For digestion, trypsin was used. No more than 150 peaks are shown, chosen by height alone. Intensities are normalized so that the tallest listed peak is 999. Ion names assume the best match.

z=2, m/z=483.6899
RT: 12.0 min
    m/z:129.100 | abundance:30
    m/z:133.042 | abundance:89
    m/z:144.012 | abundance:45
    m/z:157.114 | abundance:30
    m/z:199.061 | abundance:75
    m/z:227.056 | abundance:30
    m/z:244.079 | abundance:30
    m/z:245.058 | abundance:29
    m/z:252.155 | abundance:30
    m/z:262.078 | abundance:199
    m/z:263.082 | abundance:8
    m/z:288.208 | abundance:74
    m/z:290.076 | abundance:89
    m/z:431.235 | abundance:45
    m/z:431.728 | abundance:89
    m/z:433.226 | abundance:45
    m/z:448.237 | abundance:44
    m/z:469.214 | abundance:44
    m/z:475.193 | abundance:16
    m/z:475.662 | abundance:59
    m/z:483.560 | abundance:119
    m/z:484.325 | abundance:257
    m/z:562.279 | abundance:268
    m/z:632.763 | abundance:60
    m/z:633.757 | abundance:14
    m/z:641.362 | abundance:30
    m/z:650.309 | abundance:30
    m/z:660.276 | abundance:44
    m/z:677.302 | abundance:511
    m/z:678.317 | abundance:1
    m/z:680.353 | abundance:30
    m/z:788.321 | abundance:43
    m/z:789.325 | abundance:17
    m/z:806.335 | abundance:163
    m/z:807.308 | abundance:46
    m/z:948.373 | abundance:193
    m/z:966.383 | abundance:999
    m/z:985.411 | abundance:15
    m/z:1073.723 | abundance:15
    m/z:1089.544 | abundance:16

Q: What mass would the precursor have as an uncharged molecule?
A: 965.365 Da, obtained as 2 × (m/z − 1.00728).

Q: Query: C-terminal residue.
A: Arginine, R.

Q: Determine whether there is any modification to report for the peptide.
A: Yes. Modification list: carbamidomethylation on C1 and carbamidomethylation on C5.

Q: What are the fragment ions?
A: 288.208 y2 +IR; 448.237 y3 +C[+57.0215]; 562.279 y4 +N; 677.302 y5 +D; 806.335 y6 +E; 290.076 b2 +C[+57.0215]E; 660.276 y5-17; 788.321 y6-18; 133.042 a1; 966.383 parent; 789.325 y6-18 13C

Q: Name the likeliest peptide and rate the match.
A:
  C[+57.0215]EDNC[+57.0215]IR 99%

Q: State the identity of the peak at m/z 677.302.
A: That peak, m/z 677.302, is y5: the last 5 residues (DNCIR), charge 1+.

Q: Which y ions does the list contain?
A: y2, y3, y4, y5 and y6.